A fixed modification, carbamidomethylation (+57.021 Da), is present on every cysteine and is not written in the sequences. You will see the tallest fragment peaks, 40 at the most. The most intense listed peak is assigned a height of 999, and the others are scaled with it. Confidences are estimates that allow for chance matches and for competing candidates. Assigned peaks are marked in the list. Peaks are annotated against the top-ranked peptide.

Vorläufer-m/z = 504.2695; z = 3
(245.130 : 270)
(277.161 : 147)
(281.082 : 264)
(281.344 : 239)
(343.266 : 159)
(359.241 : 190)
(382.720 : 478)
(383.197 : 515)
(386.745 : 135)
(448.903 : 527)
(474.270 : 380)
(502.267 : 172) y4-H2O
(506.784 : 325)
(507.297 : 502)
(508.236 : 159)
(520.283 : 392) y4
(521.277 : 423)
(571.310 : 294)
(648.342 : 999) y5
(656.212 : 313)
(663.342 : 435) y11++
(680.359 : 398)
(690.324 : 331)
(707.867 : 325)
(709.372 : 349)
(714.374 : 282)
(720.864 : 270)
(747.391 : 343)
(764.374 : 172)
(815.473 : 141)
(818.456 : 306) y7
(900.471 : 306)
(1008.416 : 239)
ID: GKKSEYAVQLMEK
Confidence in the match: fairly confident, 90%
PTMs: none
Chemical formula: C66H111N17O21S
Theoretical neutral mass: 1509.7861 Da
Mass error: +0.4 ppm
Cleavages seen: 4 of 12
Protein match: Small ribosomal subunit protein uS4 (rpsD, A5FN16)
Species: Flavobacterium johnsoniae
Observed mass: 1509.787 Da
Residues whose order the peaks leave open: G1-K2, K3-Y6, A7-V8, L10-K13

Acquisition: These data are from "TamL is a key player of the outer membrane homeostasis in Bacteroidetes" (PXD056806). Origin (species): Flavobacterium johnsoniae. Sample conditions: medium: CYE medium. Proteins were digested with trypsin. The mass spectrometer used for acquisition was timsTOF Pro.